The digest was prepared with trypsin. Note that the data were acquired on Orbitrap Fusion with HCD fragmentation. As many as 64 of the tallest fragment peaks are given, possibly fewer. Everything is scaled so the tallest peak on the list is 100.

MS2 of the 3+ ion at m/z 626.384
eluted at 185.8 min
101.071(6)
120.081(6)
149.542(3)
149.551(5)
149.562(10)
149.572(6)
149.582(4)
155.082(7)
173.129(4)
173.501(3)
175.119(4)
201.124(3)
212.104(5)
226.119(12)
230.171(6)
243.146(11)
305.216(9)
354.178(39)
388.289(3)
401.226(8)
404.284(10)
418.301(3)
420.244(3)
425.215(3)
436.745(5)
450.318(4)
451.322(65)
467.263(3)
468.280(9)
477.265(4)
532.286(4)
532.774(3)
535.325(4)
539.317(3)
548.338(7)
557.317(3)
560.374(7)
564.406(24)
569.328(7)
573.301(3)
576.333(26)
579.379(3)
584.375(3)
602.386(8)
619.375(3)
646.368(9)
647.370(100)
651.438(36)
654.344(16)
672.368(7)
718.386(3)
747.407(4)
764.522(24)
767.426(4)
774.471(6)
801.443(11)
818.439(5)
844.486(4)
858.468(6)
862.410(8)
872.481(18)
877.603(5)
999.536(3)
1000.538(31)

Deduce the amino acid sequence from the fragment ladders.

The precursor ion (m/z 626.384, charge 3+) has a neutral mass of 1876.130 Da.

Start at 19.018 (water plus a proton) and follow the y series from the C-terminus:
y1 451.322: +432.304 = K(+304.21)
y2 564.406: +113.084 = L/I
y3 651.438: +87.032 = S
y4 764.522: +113.084 = L/I
y5 877.603: +113.081 = L/I
Difference between MH+ and the last y ion: 999.53 = an unassigned stretch

From a start of one proton (1.007), the b ions read from the N-terminal end:
b1 420.244: +419.237 = maybe D, after taking off the terminal +304.21
b2 477.265: +57.021 = G
b3 576.333: +99.068 = V
b4 647.370: +71.037 = A
b6 801.443: +154.073 = possibly G + P
b7 872.481: +71.038 = A
b8 1000.538: +128.057 = Q

Partial sequence: [419.237 Da]GVA[154.073 Da]AQLLSLK(+304.21). L is written for L/I.

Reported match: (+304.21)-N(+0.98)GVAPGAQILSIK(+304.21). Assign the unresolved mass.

- (+304.21)-N(+0.98): calculated 419.234, observed 419.237
- PG: calculated 154.074, observed 154.073
Calculated mass 1876.128 Da; observed 1876.130 Da.

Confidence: confident
Explained peaks:
* 101.071 = Q immonium
* 155.082 = PG internal
* 173.129 = LS-CO internal
* 201.124 = LS internal
* 226.119 = APG internal
* 305.216 = cleaved tag
* 354.178 = PGAQ internal
* 420.244 = b(1)
* 451.322 = y(1)
* 467.263 = PGAQI internal
* 477.265 = b(2)
* 548.338 = a(3)
* 564.406 = y(2)
* 576.333 = b(3)
* 619.375 = a(4)
* 647.370 = b(4)
* 651.438 = y(3)
* 764.522 = y(4)
* 801.443 = b(6)
* 844.486 = a(7)
* 872.481 = b(7)
* 877.603 = y(5)
* 1000.538 = b(8)